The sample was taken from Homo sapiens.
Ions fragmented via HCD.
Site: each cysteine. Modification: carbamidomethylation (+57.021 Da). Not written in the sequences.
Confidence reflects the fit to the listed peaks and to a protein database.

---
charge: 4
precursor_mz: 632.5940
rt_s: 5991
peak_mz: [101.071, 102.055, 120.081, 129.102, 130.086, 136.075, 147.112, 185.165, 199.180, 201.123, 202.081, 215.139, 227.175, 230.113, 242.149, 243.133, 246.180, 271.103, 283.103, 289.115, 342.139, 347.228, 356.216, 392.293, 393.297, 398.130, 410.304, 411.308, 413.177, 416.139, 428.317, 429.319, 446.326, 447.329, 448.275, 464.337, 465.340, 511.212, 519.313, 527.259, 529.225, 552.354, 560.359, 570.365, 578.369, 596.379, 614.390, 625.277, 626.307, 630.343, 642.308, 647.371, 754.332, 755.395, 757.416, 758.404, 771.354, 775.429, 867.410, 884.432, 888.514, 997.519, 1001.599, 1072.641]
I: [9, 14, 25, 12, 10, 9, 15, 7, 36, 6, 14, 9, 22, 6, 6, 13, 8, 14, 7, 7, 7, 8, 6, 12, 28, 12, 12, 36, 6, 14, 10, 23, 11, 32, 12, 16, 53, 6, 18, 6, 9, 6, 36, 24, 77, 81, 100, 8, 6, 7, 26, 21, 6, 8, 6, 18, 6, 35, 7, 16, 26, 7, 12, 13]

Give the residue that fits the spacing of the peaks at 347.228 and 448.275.
The match is threonine (T): gap 101.047, residue mass 101.048.

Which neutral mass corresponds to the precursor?
2526.347 Da = 4 × (m/z − 1.00728).

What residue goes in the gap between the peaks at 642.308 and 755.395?
The match is leucine or isoleucine (L/I): gap 113.087, residue mass 113.084.

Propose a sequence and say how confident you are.
ILEGNDIELVSNSAALIQQATTVK (99%)

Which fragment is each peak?
y1 +K = 147.112 | y2 +V = 246.180 | y3 +T = 347.228 | y4 +T = 448.275 | y5 +A = 519.313 | y6 +Q = 647.371 | y7 +Q = 775.429 | y8 +I = 888.514 | y9 +L = 1001.599 | y10 +A = 1072.641 | b2 +IL = 227.175 | b3 +E = 356.216 | b6 +GND = 642.308 | b7 +I = 755.395 | b8 +E = 884.432 | b9 +L = 997.519 | y1-H2O = 129.102 | y1-NH3 = 130.086 | y6-NH3 = 630.343 | y7-H2O = 757.416 | y7-NH3 = 758.404 | b6-NH3 = 625.277 | b8-NH3 = 867.410 | a2 = 199.180 | int(SAA) = 230.113 | int(SNS-H2O) = 271.103 | int(SNS) = 289.115 | int(EGND) = 416.139 | imm Q = 101.071 | imm E = 102.055

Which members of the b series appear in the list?
b2, b3, b6, b7, b8 and b9.

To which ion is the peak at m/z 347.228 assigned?
Ion: y3. m/z: 347.228. Corresponds to the last 3 residues (TVK), charge 1+.